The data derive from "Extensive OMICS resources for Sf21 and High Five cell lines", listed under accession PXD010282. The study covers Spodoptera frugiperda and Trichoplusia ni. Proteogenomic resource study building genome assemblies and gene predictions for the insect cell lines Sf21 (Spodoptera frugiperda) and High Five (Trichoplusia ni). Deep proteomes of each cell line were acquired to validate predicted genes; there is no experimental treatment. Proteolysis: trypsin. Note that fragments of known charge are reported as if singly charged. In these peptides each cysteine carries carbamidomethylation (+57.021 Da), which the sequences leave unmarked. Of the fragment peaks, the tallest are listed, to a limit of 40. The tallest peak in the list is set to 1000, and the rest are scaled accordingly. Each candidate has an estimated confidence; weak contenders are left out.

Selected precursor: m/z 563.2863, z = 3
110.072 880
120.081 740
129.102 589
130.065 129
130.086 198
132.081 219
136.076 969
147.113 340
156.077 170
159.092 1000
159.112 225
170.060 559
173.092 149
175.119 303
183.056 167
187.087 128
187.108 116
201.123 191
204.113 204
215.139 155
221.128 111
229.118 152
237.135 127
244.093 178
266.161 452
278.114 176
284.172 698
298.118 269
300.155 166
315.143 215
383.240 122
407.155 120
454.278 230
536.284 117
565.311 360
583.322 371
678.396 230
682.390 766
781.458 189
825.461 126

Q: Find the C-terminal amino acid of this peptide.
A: K = lysine.

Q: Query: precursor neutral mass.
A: By the relation M = (m/z − 1.00728) × 3, M is 1686.837 Da.

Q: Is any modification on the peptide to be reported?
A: Modifications to report: none.

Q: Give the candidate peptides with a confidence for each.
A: WQSVYNEVVEAVHK
Certainty: 99%
Competing matches: none close

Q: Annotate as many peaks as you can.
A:
mz,ion
110.072,imm(H)
129.102,y1-H2O
130.086,y1-NH3
136.076,imm(Y)
147.113,y1
159.092,imm(W)
159.112,SV-CO internal
187.108,SV internal
201.123,EV-CO internal
229.118,EV internal
237.135,VH internal
244.093,NE internal
266.161,y2-H2O
278.114,YN internal
284.172,y2
298.118,b2-NH3
300.155,VEA internal
315.143,b2
383.240,y3
407.155,YNE internal
454.278,y4
565.311,y5-H2O
583.322,y5
682.390,y6
781.458,y7